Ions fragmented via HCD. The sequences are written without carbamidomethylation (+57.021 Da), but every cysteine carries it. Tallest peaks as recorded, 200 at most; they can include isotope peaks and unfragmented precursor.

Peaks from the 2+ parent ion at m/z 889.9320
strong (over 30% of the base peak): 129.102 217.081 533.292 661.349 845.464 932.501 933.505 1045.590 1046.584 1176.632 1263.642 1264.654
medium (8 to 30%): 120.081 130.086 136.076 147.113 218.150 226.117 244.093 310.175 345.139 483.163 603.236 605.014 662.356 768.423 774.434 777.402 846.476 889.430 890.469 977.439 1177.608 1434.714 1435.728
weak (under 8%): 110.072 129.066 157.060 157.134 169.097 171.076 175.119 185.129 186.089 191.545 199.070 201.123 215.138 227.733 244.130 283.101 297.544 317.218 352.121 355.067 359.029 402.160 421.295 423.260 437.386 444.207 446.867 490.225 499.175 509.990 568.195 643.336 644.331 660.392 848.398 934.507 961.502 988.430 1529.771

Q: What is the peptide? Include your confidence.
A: TDQGNSMLSAIQSEVAK - 99%

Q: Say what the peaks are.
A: 147.113 (y_1); 218.150 (y_2); 317.218 (y_3); 533.292 (y_5); 661.349 (y_6); 774.434 (y_7); 845.464 (y_8); 932.501 (y_9); 1045.590 (y_10); 1176.632 (y_11); 1434.714 (y_14); 217.081 (b_2); 345.139 (b_3); 402.160 (b_4); 603.236 (b_6); 129.102 (y_1-H2O); 130.086 (y_1-NH3); 201.123 (y_2-NH3); 643.336 (y_6-H2O); 199.070 (b_2-H2O); 499.175 (b_5-NH3); 157.134 (AI-CO internal); 185.129 (AI internal); 244.093 (DQ internal); 444.207 (QSEV internal); 662.356 (y_6 13C); 933.505 (y_9 13C); 934.507 (y_9 13C2); 1435.728 (y_14 13C)

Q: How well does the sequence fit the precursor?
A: With a calculated m/z of 889.9331, the error comes to -1.2 ppm.

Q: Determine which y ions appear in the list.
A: y1, y2, y3, y5, y6, y7, y8, y9, y10, y11 and y14.

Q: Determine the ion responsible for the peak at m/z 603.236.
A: m/z 603.236, ion b_6, the first 6 residues (TDQGNS), charge 1+.

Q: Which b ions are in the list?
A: b2, b3, b4 and b6.